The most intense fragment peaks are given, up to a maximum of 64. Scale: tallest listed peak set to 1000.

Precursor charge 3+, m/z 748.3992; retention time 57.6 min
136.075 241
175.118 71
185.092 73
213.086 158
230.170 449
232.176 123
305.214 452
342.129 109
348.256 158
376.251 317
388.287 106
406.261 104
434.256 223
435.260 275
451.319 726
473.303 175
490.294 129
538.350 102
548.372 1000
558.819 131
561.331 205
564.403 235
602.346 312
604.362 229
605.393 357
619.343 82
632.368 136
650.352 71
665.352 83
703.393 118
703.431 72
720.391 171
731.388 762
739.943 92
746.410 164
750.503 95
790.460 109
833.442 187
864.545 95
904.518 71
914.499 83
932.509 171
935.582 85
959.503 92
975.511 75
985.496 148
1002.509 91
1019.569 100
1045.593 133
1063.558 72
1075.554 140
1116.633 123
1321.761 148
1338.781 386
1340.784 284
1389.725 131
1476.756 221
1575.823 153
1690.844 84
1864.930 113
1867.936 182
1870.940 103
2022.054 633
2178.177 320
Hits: {"[+304.2071]-ALDVSASDEEM[+15.9949]ARPK[+304.2071]": "firm"}
Chemical formula: C82[13C]14H161N21[15N]4O33S
Share of listed intensity explained: 31%
Bond coverage: 7 of 14
Source protein: Acylamino-acid-releasing enzyme (Apeh, Q8R146)
Protein positions: 181-195
Species: Mus musculus
Observed mass: 2242.176 Da
Peak labels: cleaved tag = 305.214, a1 = 348.256, b1 = 376.251, y1 = 451.319, y2 = 548.372, b3 = 604.362, b4 = 703.431, b5 = 790.460, b8 = 1063.558, y7-CH4SO = 1116.633, y10-CH4SO = 1389.725, y11-CH4SO = 1476.756, y12-CH4SO = 1575.823, y13-CH4SO = 1690.844, y14 = 1867.936

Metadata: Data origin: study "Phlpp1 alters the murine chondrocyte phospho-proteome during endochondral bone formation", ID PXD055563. Origin (species): Mus musculus. Experimental condition: material: chondrocytes; extract: total protein (unenriched); fraction: 09. Digest: trypsin. Data acquired on Orbitrap Fusion Lumos.